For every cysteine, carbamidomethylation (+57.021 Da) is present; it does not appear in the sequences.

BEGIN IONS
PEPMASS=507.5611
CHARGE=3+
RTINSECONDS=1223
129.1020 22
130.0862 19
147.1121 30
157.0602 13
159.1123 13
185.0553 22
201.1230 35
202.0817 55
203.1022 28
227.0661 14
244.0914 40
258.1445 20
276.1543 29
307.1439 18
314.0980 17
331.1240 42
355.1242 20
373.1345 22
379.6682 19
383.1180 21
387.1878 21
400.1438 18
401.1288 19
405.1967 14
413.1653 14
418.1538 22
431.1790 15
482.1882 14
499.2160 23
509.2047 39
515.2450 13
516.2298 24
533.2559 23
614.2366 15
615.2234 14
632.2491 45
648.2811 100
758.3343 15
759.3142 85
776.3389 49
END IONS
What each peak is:
mz,ion
147.1121,y1 +K
276.1543,y2 +E
405.1967,y3 +E
203.1022,y3²⁺
533.2559,y4 +Q
648.2811,y5 +D
776.3389,y6 +Q
202.0817,b2 +SN
331.1240,b3 +E
418.1538,b4 +S
632.2491,b6 +VD
129.1020,y1-H2O
130.0862,y1-NH3
258.1445,y2-H2O
387.1878,y3-H2O
515.2450,y4-H2O
516.2298,y4-NH3
758.3343,y6-H2O
759.3142,y6-NH3
379.6682,y6-H2O²⁺
185.0553,b2-NH3
314.0980,b3-NH3
400.1438,b4-H2O
401.1288,b4-NH3
499.2160,b5-H2O
614.2366,b6-H2O
615.2234,b6-NH3
244.0914,internal-NE
355.1242,internal-DQE-H2O
373.1345,internal-DQE
431.1790,internal-ESVD
Suggested sequence: SNESVDIQDQEEK (0.99)
Theoretical neutral mass: 1519.6638 Da
Intensity explained: 83%
Measured neutral mass: 1519.661 Da

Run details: The sample was prepared from Homo sapiens. The sample: strain: K562; treatment: none (nuclear proteome); extract: nuclear extract, FASP digest; method: label-free, SAX fractionation; fraction: SAX pH 3. Digest: trypsin. Ions fragmented via HCD.